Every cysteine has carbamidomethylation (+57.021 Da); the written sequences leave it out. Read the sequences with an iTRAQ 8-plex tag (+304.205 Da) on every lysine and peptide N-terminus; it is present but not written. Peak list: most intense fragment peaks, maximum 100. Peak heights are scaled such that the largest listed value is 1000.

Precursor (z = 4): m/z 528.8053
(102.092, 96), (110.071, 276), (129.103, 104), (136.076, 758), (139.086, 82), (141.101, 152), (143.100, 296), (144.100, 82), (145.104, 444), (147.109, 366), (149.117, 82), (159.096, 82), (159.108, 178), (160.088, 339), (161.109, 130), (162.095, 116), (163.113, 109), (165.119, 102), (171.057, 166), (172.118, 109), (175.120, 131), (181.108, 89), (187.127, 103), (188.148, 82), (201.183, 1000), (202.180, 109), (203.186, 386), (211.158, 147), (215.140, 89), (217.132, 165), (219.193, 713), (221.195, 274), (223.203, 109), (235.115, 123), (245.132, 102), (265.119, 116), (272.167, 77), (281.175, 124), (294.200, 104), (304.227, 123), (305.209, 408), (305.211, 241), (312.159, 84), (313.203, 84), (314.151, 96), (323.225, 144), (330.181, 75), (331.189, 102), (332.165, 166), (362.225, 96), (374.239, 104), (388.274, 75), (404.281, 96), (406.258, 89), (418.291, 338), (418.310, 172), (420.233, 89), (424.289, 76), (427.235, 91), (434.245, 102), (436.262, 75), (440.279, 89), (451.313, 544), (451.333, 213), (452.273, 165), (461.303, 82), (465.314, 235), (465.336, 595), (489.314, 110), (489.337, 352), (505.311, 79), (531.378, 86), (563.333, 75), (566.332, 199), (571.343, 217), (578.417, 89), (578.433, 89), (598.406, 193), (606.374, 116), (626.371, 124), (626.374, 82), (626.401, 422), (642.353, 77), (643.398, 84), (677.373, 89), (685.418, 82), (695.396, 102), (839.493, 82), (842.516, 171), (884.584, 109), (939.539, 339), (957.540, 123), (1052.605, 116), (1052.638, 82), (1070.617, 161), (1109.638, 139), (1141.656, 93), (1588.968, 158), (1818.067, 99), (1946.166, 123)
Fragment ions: 451.313 -> y1 | 566.332 -> y2 | 695.396 -> y3 | 418.291 -> b1 | 489.337 -> b2 | 626.401 -> b3 | 362.225 -> b4 2+ | 957.540 -> b6 | 1070.617 -> b7 | 1141.656 -> b8 | 571.343 -> b8 2+ | 677.373 -> y3-H2O | 939.539 -> b6-H2O | 1052.605 -> b7-H2O | 598.406 -> a3 | 110.071 -> Imm-H | 136.076 -> Imm-Y | 305.211 -> cleaved tag
Interpretation: LAHPFSLAIYEDK
Estimated confidence: firm, 99%
Modifications: only the fixed ones
Molecular formula: C85[13C]14H154N22[15N]2O26
Calculated monoisotopic mass: 2111.1876 Da
Error: +2.1 ppm
Intensity explained: 27%
Cleavages seen: 10 of 12
Taxon: Mus musculus
Neutral mass: 2111.192 Da
Order not fixed by the main ion series: F5-S6, I9-Y10

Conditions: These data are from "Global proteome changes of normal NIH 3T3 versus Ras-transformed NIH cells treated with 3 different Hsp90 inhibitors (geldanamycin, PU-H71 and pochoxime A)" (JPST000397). The sample derives from Mus musculus. Conditions of this sample: material: cultured fibroblast cells; time: 24 h treatment; medium: DMEM with 10% fetal bovine serum; mixed in run: normal NIH-3T3 and Ras-transformed NIH-3T3 cells treated with vehicle (DMSO), geldanamycin, PU-H71 or pochoxime A. Digestion protease: trypsin. Mass spectrometer used: TripleTOF 5600.